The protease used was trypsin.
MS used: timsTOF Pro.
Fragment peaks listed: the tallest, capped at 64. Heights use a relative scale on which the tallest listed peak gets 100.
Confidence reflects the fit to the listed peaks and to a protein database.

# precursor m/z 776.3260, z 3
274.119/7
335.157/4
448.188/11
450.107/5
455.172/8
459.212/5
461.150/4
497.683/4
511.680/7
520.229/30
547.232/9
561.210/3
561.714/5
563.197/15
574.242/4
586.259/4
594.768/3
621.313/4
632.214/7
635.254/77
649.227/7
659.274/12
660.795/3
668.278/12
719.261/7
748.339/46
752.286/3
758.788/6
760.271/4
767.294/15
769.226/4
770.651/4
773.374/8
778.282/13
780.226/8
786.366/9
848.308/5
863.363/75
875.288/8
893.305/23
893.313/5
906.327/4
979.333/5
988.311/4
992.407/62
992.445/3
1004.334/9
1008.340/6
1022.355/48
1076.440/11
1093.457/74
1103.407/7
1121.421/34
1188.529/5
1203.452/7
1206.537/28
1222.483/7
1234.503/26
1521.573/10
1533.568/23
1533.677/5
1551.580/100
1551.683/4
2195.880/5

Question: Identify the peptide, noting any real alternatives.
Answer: LC(+57.02)EC(+57.02)SQDEVLTEDLDANC(+57.02)R (99%)

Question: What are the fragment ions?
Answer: b2 at 274.119; int(C(+57.02)EC(+57.02)) at 450.107; y4 at 520.229; y9 2+ at 547.232; b4 at 563.197; y10-H2O 2+ at 594.768; b5-H2O at 632.214; y5 at 635.254; y6 at 748.339; b6-H2O at 760.271; precursor-NH3 3+ at 770.651; b6 at 778.282; y7 at 863.363; b7 at 893.313; y8 at 992.407; b8-H2O at 1004.334; b8 at 1022.355; y9-NH3 at 1076.440; y9 at 1093.457; b9-H2O at 1103.407; b9 at 1121.421; y10-H2O at 1188.529; y10 at 1206.537; b10 at 1234.503; y18-H2O at 2195.880

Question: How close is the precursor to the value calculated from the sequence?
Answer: The m/z should be 776.3243 in theory, so the error is +2.2 ppm.

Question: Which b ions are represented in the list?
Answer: b2, b4, b6, b7, b8, b9 and b10.